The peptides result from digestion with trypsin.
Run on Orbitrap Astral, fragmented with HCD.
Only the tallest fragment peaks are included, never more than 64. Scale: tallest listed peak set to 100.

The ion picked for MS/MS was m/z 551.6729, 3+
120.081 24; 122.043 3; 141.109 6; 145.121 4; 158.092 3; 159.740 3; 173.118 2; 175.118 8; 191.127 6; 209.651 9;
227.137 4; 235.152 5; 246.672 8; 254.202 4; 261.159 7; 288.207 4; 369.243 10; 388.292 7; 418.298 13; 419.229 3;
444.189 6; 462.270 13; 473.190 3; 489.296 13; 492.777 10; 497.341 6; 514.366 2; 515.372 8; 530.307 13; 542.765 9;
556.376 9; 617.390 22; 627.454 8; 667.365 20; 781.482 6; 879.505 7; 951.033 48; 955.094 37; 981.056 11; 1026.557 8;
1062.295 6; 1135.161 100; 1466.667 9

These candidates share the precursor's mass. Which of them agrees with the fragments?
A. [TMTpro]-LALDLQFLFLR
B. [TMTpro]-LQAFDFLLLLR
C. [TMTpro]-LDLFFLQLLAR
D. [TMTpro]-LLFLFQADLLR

Selected: B, [TMTpro]-LQAFDFLLLLR. Ion matches (b and y): 3 for A, 8 for B, 2 for C and 3 for D.

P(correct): 0.99
Peaks accounted for:
mz,ion
120.081,imm F
158.092,y_1-17
175.118,y_1
288.207,y_2
418.298,b_1
497.341,y_4-17
514.366,y_4
617.390,b_3
627.454,y_5
879.505,b_5
1026.557,b_6